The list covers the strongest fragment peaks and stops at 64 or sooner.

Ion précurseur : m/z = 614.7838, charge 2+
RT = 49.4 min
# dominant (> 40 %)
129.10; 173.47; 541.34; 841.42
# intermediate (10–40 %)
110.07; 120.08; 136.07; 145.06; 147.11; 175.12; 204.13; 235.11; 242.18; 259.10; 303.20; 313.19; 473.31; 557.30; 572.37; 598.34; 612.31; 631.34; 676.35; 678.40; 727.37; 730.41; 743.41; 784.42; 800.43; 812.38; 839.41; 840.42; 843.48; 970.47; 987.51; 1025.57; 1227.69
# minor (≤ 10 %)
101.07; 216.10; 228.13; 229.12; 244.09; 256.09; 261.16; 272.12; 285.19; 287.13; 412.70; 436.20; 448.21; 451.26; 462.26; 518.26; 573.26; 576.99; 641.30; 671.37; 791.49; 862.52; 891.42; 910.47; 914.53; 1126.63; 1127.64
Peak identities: 175.12 is y1 +R, 451.26 is y3 +YL, 598.34 is y4 +F, 727.37 is y5 +E, 841.42 is y7 +GG, 970.47 is y8 +E, 145.06 is b2 +SG, 259.10 is b3 +N, 412.70 is y7-NH3^2, 244.09 is internal EGG, 120.08 is immonium F, 136.07 is immonium Y
Potential peptides:
#1 SGNEGGEFYLR	99%
Modifications: none; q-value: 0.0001; Measured neutral mass: 1227.553 Da

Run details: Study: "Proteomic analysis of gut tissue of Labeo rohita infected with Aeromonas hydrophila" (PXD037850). Organism: Labeo rohita. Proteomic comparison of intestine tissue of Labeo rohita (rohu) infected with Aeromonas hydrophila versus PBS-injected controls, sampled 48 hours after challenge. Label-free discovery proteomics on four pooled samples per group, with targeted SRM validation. Recorded for this sample: material: intestine tissue; treatment: vehicle (PBS injection); time: 48 hours post infection. Proteolysis: trypsin. The peptide ions were fragmented by HCD; the mass spectrometer was Orbitrap Fusion.